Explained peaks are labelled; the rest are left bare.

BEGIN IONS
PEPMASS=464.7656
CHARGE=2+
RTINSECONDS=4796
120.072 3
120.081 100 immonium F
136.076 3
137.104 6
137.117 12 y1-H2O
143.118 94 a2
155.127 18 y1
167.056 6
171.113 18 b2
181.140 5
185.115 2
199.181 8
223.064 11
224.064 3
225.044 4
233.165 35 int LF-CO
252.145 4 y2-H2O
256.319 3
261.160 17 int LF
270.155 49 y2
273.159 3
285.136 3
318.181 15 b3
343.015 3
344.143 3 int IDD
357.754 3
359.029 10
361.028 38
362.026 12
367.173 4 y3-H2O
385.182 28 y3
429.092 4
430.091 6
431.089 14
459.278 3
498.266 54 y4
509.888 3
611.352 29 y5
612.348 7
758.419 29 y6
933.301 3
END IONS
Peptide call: GLFIIDDK[Label:13C(6)15N(2)], almost certain
Molecular formula: C37[13C]6H69N7[15N]2O13; Monoisotopic mass: 927.5157 Da; Mass error: +1.0 ppm; Intensity explained: 76%; Observed mass: 927.517 Da

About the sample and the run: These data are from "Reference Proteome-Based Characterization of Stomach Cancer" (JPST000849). Sample species: Homo sapiens. Quantitative proteomic characterization of stomach (gastric) cancer cell lines using a SILAC-labelled reference proteome as an internal standard. Several gastric cancer cell lines (SNU-1, SNU-5, SNU-16, MKN-45, MKN-74) were analysed with replicates and peptide fractionation. Experimental condition: strain: MKN-74; material: cells; health: stomach cancer; fraction: fraction 7. Enzyme used for proteolysis: trypsin. Mass spectrometer Q Exactive, fragmentation HCD.